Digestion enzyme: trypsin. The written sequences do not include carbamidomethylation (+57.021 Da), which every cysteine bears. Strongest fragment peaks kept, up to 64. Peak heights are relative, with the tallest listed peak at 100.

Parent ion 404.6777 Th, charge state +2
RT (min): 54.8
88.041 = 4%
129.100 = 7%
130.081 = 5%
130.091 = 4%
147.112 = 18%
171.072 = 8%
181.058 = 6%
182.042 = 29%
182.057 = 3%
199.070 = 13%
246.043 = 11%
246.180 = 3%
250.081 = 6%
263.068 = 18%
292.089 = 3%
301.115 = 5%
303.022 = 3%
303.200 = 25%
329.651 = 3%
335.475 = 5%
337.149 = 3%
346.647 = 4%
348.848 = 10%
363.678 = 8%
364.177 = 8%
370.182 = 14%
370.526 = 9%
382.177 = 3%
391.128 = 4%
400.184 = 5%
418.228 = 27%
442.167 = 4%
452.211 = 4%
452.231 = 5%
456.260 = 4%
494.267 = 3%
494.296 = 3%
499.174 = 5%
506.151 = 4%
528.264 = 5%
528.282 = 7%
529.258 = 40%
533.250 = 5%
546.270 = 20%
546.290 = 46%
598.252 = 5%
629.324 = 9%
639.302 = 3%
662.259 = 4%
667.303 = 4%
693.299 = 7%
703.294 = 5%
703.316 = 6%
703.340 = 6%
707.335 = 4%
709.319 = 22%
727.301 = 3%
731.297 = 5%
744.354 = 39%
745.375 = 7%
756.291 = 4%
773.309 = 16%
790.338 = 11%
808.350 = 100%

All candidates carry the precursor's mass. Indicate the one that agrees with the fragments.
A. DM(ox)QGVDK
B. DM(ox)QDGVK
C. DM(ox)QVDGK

The answer is B. The number of matched b and y ions is 5 for A, 8 for B and 5 for C.

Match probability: 0.99
Annotation:
147.112  y(1)
246.180  y(2)
303.200  y(3)
418.228  y(4)
546.290  y(5)
263.068  b(2)
391.128  b(3)
506.151  b(4)
129.100  y(1)-H2O
528.282  y(5)-H2O
529.258  y(5)-NH3
629.324  y(6)-CH4SO
199.070  b(2)-CH4SO
499.174  b(5)-CH4SO
88.041  a(1)
808.350  p
301.115  int(QDG)
400.184  int(QDGV)